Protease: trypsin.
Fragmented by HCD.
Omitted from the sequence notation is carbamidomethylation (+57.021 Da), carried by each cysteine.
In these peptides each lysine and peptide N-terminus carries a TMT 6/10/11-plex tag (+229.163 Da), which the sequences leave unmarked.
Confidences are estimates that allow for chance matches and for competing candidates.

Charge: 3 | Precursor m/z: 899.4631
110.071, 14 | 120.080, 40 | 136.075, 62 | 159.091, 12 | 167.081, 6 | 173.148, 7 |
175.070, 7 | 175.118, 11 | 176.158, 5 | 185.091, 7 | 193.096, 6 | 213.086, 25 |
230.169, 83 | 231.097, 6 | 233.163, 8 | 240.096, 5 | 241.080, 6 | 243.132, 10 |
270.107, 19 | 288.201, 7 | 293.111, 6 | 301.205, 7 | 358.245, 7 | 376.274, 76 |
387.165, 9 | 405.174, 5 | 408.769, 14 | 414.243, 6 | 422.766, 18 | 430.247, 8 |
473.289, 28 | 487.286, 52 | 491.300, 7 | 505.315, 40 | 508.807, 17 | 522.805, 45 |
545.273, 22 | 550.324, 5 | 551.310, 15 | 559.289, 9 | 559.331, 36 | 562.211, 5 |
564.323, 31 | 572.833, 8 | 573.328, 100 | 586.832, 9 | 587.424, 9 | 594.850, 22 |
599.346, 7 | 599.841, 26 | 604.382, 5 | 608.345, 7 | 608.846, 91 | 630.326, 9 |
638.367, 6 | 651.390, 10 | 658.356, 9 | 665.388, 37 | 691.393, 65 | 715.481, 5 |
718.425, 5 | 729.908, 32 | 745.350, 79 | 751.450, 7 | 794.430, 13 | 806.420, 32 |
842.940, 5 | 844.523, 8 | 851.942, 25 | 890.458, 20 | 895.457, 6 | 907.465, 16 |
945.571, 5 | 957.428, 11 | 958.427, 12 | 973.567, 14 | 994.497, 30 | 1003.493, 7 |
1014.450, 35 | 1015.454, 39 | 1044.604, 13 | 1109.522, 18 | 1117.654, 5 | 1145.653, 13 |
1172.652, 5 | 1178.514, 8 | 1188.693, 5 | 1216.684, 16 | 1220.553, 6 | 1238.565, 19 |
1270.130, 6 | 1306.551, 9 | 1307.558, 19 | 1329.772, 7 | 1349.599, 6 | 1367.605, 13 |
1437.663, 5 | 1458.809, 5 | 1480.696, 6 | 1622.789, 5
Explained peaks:
376.274	y1 +K
505.315	y2 +E
691.393	y3 +W
806.420	y4 +D
907.465	y5 +T
994.497	y6 +S
1109.522	y7 +D
1238.565	y8 +E
1367.605	y9 +E
1480.696	y10 +L
587.424	b1 +K
715.481	b2 +Q
358.245	b2 2+
844.523	b3 +E
422.766	b3 2+
973.567	b4 +E
487.286	b4 2+
1044.604	b5 +A
522.805	b5 2+
1145.653	b6 +T
573.328	b6 2+
1216.684	b7 +A
608.846	b7 2+
1329.772	b8 +L
665.388	b8 2+
1458.809	b9 +E
729.908	b9 2+
794.430	b10 2+ +E
851.942	b11 2+ +D
895.457	b12 2+ +S
1003.493	b14 2+ +TD
1220.553	y8-H2O
1349.599	y9-H2O
564.323	b6-H2O 2+
599.841	b7-H2O 2+
842.940	b11-H2O 2+
945.571	a4
1117.654	a6
1188.693	a7
243.132	int. LE
159.091	Imm-W
230.169	tag ion
Ranking:
* KQEEATALEEDSTDWEK (99%)
Mass error: -4.5 ppm | Intensity explained: 56% | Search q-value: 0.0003 | Measured neutral mass: 2695.367 Da | Stretches of unproven order: none